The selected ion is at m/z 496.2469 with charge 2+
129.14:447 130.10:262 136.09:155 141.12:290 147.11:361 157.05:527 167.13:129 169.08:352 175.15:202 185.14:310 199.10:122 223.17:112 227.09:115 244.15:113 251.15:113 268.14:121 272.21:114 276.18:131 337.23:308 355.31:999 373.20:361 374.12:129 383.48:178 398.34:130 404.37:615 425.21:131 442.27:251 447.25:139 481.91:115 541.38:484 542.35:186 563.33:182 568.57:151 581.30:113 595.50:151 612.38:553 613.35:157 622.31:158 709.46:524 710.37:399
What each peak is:
ion	m/z
y1-H2O	129.14
y1	147.11
a2	157.05
b2-H2O	167.13
b2	185.14
y2	276.18
y3	373.20
y3 13C	374.12
y7++	404.37
y4-H3PO4	442.27
parent-H3PO4++	447.25
y5-H3PO4	541.38
y5-H3PO4 13C	542.35
y6-H3PO4	612.38
y6-H3PO4 13C	613.35
y5-NH3	622.31
y7-H3PO4	709.46
Match: LAPAVS(+79.97)PEK
Chance of being right: 99%
Calculated mass: 990.4787 Da
Matched intensity: 53%
Observed mass: 990.479 Da
Order not shown by the fragments: L1-A2, P3-S6

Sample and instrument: The sample was sourced from Mus musculus. Analysis was carried out on Orbitrap Fusion Lumos. The fragment scans are low resolution (about ±0.5 m/z).